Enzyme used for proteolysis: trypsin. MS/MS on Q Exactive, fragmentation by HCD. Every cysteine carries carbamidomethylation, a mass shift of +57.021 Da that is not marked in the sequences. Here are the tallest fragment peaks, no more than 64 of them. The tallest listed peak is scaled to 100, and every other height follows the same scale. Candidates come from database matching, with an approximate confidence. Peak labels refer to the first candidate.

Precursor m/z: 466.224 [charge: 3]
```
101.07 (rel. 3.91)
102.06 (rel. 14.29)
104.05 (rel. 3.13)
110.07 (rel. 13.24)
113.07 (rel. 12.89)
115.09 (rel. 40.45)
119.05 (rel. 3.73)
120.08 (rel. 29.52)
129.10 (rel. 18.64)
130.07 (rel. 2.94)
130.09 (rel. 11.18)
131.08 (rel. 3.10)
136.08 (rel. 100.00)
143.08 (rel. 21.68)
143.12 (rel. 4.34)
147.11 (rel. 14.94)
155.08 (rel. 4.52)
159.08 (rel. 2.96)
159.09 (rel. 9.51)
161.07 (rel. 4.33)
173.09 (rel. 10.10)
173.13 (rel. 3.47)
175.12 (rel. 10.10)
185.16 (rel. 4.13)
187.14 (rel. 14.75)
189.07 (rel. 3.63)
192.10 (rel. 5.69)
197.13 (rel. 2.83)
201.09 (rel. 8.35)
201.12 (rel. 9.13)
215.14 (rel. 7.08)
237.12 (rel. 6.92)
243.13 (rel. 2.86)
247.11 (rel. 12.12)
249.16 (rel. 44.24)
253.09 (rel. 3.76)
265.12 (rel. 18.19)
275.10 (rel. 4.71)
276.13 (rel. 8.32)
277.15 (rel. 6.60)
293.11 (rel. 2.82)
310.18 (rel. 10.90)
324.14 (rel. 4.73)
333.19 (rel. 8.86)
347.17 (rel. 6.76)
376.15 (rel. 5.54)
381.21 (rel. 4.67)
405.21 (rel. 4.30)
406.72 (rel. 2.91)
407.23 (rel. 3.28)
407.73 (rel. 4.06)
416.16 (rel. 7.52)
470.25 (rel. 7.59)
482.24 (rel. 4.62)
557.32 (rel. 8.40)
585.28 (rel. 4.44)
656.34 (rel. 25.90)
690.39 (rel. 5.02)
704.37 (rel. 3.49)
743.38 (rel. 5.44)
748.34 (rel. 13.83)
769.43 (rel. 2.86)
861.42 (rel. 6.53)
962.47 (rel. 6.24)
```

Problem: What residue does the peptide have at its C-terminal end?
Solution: K, that is, lysine.

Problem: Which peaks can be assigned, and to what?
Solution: 147.11 -> y1 +K, 333.19 -> y2 +W, 470.25 -> y3 +H, 585.28 -> y4 +D, 748.34 -> y5 +Y, 861.42 -> y6 +L, 962.47 -> y7 +T, 143.08 -> b2 +AA, 129.10 -> y1-18, 130.09 -> y1-17, 115.09 -> a2, 416.16 -> internal YDH, 102.06 -> Imm-E, 110.07 -> Imm-H, 136.08 -> Imm-Y, 159.09 -> Imm-W

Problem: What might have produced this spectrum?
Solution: AAEYTLYDHWK
P(correct): 0.99

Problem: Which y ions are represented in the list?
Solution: y1, y2, y3, y4, y5, y6 and y7.